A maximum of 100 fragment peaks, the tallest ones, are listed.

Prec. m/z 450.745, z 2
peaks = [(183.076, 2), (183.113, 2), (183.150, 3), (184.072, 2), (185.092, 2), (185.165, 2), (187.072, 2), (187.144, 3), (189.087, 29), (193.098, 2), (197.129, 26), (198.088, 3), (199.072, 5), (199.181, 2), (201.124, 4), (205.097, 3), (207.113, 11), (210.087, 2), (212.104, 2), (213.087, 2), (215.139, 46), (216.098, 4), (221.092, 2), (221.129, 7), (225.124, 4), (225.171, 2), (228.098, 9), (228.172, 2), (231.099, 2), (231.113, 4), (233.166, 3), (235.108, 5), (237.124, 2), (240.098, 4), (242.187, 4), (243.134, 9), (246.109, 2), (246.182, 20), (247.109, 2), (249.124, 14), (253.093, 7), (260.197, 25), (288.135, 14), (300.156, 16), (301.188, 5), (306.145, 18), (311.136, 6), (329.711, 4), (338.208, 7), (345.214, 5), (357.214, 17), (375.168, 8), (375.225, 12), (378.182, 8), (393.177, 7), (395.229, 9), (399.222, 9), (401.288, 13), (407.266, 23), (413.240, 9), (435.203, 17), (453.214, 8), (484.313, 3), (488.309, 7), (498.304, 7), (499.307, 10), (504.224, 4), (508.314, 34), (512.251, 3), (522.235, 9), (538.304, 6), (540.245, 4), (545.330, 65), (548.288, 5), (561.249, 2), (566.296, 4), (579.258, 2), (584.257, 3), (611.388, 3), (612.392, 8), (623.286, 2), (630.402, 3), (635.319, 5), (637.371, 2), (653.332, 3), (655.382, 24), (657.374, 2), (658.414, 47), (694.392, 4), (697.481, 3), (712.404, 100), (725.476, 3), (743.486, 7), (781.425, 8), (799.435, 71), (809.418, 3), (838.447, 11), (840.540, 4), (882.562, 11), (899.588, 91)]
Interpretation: TSGFTFLK
Estimated probability: 0.99
Matched intensity: 36%
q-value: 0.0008
Neutral mass: 899.475 Da
Peptide ends: one end was not made by the enzyme
Labelled peaks: b2 = 189.087, b3-H2O = 228.098, y2-H2O = 242.187, b3 = 246.109, y2 = 260.197, int GFT-H2O = 288.135, int GFT = 306.145, b4-H2O = 375.168, b4 = 393.177, y3 = 407.266, int GFTF = 453.214, y4 = 508.314, b6-H2O = 623.286, y5-H2O = 637.371, y5 = 655.382, y6-H2O = 694.392, y6 = 712.404, y7-H2O = 781.425, y7 = 799.435

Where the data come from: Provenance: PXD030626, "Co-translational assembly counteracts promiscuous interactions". This sample is of Saccharomyces cerevisiae origin. Experimental condition: material: affinity pull-down eluate. Protease: trypsin. Acquisition was done on Orbitrap Fusion Lumos. These are deconvoluted peaks, so an ion of higher charge, the precursor included, can appear at its 1+ m/z.